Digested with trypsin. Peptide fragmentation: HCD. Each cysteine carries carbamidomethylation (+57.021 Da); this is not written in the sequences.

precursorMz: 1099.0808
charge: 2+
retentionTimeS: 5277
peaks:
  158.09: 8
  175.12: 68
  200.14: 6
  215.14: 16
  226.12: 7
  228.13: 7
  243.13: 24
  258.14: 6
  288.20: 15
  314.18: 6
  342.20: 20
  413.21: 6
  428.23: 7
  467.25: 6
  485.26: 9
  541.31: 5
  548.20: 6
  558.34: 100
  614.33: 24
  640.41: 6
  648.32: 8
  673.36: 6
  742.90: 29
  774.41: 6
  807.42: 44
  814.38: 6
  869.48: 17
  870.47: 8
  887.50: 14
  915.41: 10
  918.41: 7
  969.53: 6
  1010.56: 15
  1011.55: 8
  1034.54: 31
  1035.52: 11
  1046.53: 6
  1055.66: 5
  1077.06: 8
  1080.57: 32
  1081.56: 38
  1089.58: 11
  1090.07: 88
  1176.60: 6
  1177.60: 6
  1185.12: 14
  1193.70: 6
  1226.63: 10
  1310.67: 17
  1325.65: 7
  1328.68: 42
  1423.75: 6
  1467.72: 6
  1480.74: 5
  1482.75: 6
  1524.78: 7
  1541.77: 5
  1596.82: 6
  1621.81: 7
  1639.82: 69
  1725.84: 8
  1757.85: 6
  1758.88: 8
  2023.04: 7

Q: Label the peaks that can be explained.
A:
mz,ion
175.12,y1
558.34,y5
673.36,y6
774.41,y7
887.50,y8
1328.68,y12
742.90,y13²⁺
807.42,y14²⁺
243.13,b2
342.20,b3
869.48,b7
1310.67,b11
1423.75,b12
1524.78,b13
1639.82,b14
2023.04,b18
158.09,y1-NH3
314.18,y3-NH3
428.23,y4-NH3
541.31,y5-NH3
870.47,y8-NH3
1596.82,y14-NH3
1725.84,y15-NH3
1621.81,b14-H2O
215.14,a2
1090.07,parent-H2O²⁺
200.14,internal-LN-CO
228.13,internal-LN

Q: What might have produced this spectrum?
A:
1. EIVIEERPSQELTDLNGVR (confidence 0.99)